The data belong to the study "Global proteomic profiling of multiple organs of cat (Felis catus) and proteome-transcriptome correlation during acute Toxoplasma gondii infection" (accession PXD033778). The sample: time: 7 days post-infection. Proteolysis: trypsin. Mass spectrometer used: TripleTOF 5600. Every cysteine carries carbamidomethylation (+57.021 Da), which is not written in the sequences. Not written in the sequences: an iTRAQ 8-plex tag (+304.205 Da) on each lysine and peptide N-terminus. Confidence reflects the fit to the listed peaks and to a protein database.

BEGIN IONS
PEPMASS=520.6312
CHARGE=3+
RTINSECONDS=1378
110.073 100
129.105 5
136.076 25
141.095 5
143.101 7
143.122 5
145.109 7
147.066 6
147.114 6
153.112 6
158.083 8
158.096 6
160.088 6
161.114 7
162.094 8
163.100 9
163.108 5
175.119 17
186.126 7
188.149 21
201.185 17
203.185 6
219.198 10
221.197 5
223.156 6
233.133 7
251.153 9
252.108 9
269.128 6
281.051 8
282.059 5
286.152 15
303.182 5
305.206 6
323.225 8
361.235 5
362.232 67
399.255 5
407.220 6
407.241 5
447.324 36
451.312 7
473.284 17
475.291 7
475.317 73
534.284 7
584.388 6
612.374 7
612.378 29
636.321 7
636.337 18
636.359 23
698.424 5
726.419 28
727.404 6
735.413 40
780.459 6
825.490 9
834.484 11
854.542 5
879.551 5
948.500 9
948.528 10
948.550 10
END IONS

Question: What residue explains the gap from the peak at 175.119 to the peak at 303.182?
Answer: Gap: 128.063 | Match: glutamine (Q) | Residue mass: 128.059

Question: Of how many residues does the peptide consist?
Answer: A total of 11 residues.

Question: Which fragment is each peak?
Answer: 175.119 (y1); 303.182 (y2); 473.284 (y4); 735.413 (y6); 834.484 (y7); 948.528 (y8); 362.232 (b1); 475.317 (b2); 612.378 (b3); 726.419 (b4); 825.490 (b5); 286.152 (y2-NH3); 447.324 (a2); 584.388 (a3); 698.424 (a4); 223.156 (int LH-CO); 251.153 (int LH); 252.108 (int HN); 110.073 (immonium H); 136.076 (immonium Y)

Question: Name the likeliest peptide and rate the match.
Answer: {"GLHNVVYGIQR": "99%"}

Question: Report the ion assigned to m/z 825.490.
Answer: That peak, m/z 825.490, is b5: the first 5 residues (GLHNV), charge 1+.